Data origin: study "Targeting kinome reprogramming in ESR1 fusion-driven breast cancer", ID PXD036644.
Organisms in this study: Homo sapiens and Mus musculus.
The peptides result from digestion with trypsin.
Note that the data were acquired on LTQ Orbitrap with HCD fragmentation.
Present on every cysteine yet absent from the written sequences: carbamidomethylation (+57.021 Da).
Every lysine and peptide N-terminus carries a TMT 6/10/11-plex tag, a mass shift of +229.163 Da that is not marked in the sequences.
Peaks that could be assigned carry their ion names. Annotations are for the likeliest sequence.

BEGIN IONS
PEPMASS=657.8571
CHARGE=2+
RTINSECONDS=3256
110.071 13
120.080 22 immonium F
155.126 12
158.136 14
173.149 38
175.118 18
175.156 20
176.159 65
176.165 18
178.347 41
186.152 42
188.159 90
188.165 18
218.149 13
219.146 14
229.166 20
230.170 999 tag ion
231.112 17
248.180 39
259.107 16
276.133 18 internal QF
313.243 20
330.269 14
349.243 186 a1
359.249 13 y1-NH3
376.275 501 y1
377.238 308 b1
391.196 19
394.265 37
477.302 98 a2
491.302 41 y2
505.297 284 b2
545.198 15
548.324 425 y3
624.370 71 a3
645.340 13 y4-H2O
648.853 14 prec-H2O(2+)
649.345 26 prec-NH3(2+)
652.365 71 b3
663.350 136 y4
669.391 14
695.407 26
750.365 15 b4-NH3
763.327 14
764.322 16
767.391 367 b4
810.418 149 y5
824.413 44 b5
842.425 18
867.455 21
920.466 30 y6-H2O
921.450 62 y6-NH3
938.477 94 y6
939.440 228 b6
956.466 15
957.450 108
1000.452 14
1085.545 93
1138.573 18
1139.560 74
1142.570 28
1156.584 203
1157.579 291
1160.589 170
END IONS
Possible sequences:
1. FQFDGDK	0.99
Formula: C55[13C]8H93N11[15N]2O17; Neutral mass: 1313.700 Da